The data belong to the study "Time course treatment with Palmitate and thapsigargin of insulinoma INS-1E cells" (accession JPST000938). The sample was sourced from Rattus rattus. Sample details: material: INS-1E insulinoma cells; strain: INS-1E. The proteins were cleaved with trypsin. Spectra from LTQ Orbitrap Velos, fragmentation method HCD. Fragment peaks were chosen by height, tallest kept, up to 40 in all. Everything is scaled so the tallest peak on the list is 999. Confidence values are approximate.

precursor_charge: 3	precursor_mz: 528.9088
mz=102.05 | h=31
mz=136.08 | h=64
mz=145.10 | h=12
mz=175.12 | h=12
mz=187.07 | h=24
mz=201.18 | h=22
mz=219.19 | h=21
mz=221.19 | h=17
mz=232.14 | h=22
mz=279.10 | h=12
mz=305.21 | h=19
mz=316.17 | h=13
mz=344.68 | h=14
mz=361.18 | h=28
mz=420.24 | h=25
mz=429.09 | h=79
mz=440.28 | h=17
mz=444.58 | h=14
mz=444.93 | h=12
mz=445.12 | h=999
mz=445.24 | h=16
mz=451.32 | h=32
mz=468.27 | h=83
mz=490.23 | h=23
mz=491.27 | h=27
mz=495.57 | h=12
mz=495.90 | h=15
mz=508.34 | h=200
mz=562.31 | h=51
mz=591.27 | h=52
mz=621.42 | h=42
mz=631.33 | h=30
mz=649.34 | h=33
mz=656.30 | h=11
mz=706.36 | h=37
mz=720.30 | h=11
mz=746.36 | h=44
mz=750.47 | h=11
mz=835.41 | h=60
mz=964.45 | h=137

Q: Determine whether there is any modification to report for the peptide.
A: Yes; an iTRAQ 8-plex tag on the N-terminus and oxidation on M5.

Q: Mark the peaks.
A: 175.12 = y1 | 232.14 = y2 | 361.18 = y3 | 490.23 = y4 | 591.27 = y5 | 468.27 = b1 | 631.33 = b2 | 746.36 = b3 | 720.30 = y6-H2O | 440.28 = a1 | 102.05 = imm. E | 136.08 = imm. Y | 305.21 = whole tag

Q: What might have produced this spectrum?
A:
  [+304.2054]-YYDTM[+15.9949]TEEGR, probability 0.99

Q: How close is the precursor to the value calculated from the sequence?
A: Taking 528.9100 as the calculated m/z, the error equals -2.2 ppm.

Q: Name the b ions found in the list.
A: b1, b2 and b3.